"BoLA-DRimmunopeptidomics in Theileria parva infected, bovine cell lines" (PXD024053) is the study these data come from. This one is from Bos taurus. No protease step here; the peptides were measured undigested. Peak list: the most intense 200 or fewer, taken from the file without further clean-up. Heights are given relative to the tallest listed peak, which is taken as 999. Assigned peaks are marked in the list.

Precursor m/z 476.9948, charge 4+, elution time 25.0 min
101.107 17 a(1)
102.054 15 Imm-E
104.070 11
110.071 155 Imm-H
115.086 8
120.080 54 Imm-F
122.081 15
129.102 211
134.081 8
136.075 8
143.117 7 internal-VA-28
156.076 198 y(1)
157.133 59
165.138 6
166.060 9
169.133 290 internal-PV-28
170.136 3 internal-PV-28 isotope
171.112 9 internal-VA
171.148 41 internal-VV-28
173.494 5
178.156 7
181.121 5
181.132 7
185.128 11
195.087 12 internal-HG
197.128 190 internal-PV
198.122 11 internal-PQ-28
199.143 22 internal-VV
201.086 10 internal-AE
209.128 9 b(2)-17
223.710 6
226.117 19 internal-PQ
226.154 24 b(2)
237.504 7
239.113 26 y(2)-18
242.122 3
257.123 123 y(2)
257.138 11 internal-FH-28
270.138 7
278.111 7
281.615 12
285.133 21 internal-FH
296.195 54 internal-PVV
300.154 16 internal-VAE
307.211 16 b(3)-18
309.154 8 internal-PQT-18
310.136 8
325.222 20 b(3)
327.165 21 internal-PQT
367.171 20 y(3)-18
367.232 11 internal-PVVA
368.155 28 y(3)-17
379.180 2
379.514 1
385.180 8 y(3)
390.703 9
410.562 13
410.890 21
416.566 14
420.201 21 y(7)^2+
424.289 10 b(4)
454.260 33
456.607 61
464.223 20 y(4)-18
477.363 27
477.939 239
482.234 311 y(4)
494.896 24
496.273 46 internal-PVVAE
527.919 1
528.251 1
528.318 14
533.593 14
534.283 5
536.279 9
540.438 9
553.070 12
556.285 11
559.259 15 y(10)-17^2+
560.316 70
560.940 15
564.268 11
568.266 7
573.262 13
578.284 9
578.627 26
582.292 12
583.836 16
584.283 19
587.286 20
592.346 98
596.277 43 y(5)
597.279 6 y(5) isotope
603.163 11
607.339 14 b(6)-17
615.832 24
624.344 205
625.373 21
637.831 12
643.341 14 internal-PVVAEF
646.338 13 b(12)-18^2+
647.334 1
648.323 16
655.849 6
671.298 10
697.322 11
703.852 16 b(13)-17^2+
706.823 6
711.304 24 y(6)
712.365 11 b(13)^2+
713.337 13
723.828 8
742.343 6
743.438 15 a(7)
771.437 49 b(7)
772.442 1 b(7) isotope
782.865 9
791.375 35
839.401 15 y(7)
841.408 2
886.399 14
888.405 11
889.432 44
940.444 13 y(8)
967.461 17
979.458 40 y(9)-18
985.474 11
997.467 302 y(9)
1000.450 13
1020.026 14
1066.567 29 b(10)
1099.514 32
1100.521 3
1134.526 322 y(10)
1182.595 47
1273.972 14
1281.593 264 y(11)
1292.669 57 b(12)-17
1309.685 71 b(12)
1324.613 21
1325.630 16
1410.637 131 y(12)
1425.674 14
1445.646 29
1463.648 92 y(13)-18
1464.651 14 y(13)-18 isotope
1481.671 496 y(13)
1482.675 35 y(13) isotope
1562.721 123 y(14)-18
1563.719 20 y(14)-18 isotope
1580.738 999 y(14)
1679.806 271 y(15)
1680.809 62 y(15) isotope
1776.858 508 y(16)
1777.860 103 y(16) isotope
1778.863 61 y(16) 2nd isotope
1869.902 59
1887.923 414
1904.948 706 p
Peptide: KPVVAEFHGTKDNPQTH, probability 99%
Mods: none
Calculated monoisotopic mass: 1903.9541 Da
Precursor mass error: -2.1 ppm
Share of listed intensity explained: 74%
Bond coverage: 16 of 16
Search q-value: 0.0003
From protein: Serotransferrin (TF, Q29443)
Protein positions: 96-112
Organism: Bos taurus
Neutral mass: 1903.950 Da